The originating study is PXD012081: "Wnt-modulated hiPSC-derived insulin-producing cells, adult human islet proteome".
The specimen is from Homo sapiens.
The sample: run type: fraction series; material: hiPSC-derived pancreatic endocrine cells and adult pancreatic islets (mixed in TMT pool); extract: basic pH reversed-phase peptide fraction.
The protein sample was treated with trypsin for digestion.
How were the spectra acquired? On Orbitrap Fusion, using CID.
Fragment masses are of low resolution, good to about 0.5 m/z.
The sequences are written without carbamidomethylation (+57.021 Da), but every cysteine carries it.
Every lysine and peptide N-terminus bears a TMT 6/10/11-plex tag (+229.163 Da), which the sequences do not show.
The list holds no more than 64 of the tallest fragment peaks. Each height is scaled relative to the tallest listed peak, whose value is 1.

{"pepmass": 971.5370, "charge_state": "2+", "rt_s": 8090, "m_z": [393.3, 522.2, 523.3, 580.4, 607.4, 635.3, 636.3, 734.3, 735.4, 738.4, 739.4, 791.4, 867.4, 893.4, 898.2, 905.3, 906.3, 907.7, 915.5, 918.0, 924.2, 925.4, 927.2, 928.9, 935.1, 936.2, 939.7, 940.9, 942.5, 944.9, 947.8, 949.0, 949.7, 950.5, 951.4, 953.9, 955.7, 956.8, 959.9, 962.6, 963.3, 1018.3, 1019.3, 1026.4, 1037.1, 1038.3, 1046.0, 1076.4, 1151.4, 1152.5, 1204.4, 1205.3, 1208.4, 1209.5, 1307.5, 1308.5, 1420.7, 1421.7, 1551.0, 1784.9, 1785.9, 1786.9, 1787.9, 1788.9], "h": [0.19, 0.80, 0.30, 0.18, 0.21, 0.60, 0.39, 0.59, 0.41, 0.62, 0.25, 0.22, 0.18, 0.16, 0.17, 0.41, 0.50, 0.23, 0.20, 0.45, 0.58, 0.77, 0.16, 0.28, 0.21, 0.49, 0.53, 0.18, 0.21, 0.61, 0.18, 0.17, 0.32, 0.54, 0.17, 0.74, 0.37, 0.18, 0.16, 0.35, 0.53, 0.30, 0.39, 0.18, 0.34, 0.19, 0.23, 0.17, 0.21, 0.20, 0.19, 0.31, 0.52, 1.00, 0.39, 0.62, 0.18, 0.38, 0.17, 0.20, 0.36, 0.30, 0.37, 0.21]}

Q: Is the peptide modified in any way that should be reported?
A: Negative.

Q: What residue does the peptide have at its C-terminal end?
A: K, that is, lysine.

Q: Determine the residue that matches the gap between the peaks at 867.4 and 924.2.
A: The interval measures 56.8 and matches glycine (G), residue mass 57.0.

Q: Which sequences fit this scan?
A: YEIVGNLGEGTFGK 0.99

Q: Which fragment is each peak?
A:
m/z 393.3: b1
m/z 522.2: b2
m/z 523.3: b2 13C
m/z 580.4: y3
m/z 607.4: a3
m/z 635.3: b3
m/z 734.3: b4
m/z 738.4: y5
m/z 739.4: y5 13C
m/z 791.4: b5
m/z 867.4: y6
m/z 905.3: b6
m/z 924.2: y7
m/z 962.6: precursor-H2O(2+)
m/z 1018.3: b7
m/z 1151.4: y9
m/z 1204.4: b9
m/z 1208.4: y10
m/z 1307.5: y11
m/z 1420.7: y12